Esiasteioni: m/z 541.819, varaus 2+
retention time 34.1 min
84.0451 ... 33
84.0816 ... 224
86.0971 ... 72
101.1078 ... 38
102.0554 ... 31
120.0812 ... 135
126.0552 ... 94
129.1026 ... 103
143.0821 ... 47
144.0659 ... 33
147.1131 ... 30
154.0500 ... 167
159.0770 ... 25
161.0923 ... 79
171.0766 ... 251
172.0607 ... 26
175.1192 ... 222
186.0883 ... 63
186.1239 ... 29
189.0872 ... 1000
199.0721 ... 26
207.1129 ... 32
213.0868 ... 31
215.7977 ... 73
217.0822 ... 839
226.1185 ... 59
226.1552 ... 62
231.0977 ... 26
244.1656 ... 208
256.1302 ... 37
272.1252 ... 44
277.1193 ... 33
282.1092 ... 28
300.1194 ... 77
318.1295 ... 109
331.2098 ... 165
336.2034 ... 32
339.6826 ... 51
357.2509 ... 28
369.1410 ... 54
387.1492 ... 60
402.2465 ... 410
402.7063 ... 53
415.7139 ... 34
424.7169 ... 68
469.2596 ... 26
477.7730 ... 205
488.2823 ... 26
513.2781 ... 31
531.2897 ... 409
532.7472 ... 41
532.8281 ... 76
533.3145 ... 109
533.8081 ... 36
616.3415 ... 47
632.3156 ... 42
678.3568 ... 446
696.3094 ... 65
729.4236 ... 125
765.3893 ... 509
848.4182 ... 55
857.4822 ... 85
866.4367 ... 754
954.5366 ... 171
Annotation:
- 175.1192: y1+ +R
- 488.2823: y4+ +EIA
- 616.3415: y5+ +Q
- 729.4236: y6+ +L
- 857.4822: y7+ +Q
- 954.5366: y8+ +P
- 477.7730: y8++
- 226.1552: b2+ +KP
- 469.2596: y8-NH3++
- 336.2034: b3-H2O+
- 101.1078: a1+
- 84.0451: immonium E-H2O
- 84.0816: immonium K-NH3
- 86.0971: immonium L/I
- 102.0554: immonium E
Possible sequences: {"KPQLQEIAR": 0.90}
Chemical formula: C47H83N15O14; Monoisotopic mass: 1081.6244 Da; Intensity explained: 16%; Bond coverage: 6 of 8; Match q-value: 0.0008; Protein match: PsbP C-terminal domain-containing protein (Esi_0368_0002, D8LLI1); Position in protein: 280-288; Cleavage: one end was not made by the enzyme; Order not fixed by the main ion series: E6-A8

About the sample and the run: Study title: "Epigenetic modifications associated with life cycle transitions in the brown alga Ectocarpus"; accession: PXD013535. The sample under study is from Ectocarpus siliculosus. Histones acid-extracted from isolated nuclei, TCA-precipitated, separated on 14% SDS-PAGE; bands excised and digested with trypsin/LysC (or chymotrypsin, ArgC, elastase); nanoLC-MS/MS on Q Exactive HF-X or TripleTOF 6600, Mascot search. Recorded for this sample: strain: Ec32; material: histones from isolated nuclei; extract: acid-extracted histones, SDS-PAGE gel band, protease digest. For digestion, trypsin was used. For these measurements the instrument was Q Exactive HF-X and fragmentation was done by HCD.